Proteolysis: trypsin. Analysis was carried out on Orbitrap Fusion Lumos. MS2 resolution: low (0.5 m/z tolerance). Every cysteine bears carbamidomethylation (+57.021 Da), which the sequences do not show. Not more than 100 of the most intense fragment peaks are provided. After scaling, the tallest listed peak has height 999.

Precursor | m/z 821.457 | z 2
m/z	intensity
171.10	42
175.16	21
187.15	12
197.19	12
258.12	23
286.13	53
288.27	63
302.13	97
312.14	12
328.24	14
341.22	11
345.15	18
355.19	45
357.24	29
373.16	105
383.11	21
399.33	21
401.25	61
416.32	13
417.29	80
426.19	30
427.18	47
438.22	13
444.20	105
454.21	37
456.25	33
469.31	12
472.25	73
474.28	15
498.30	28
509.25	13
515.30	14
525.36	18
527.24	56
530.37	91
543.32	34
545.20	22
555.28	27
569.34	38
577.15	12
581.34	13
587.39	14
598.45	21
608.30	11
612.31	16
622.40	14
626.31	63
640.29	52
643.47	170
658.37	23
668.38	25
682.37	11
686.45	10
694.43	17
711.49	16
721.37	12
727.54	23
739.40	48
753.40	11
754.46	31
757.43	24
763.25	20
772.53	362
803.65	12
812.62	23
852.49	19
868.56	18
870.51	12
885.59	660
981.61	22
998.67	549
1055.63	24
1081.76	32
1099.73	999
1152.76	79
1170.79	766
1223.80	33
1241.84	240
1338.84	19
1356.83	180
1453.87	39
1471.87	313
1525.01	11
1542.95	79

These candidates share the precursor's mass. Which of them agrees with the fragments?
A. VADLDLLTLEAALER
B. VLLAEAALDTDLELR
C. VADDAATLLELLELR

(C)
Tally of matched b and y ions: 11 for A, 7 for B and 21 for C.

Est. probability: 99%
Fragment matches: {"b(2)": 171.10, "y(1)": 175.16, "a(3)": 258.12, "b(3)": 286.13, "y(2)": 288.27, "a(4)": 373.16, "b(4)-H2O": 383.11, "y(3)-H2O": 399.33, "b(4)": 401.25, "y(3)": 417.29, "a(5)": 444.20, "b(5)-H2O": 454.21, "b(5)": 472.25, "y(4)": 530.37, "b(6)": 543.32, "b(7)-H2O": 626.31, "y(5)": 643.47, "b(8)-H2O": 739.40, "y(6)-H2O": 754.46, "b(8)": 757.43, "y(6)": 772.53, "prec-H2O²⁺": 812.62, "b(9)": 870.51, "y(7)": 885.59, "y(8)": 998.67, "y(9)-H2O": 1081.76, "y(9)": 1099.73, "y(10)-H2O": 1152.76, "y(10)": 1170.79, "y(11)-H2O": 1223.80, "y(11)": 1241.84, "y(12)": 1356.83, "y(13)-H2O": 1453.87, "y(13)": 1471.87, "y(14)": 1542.95}